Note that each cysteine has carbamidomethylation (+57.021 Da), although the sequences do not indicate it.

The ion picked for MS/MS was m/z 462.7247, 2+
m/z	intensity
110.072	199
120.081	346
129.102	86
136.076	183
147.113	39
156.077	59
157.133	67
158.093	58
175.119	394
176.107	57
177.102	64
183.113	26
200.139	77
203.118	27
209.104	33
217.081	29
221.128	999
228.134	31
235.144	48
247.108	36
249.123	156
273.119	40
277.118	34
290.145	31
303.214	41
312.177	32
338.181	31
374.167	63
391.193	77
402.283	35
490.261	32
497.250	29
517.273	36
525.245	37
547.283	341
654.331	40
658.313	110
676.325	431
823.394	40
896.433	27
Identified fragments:
175.12	y1
290.15	y2
391.19	y3
490.26	y4
547.28	y5
676.33	y6
823.39	y7
249.12	b2
158.09	y1-NH3
273.12	y2-NH3
374.17	y3-NH3
658.31	y6-H2O
221.13	a2
217.08	internal TD
277.12	internal FE
120.08	immonium F
Proposed sequence: TFEGVTDR [near certain, 99%]
Molecular formula: C39H61N11O15
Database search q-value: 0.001
Neutral mass: 923.435 Da
Residues whose order the peaks leave open: none

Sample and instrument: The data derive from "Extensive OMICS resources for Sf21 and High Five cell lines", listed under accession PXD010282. Species in the dataset: Spodoptera frugiperda and Trichoplusia ni. Experimental condition: strain: Sf21; material: cells; extract: tryptic peptides, high pH reversed-phase prefractionated; method: MaxQuant Andromeda peak list, HCD FTMS. Peptides were produced with trypsin as the protease. Fragment peaks have been charge-reduced to 1+ wherever their charge could be determined.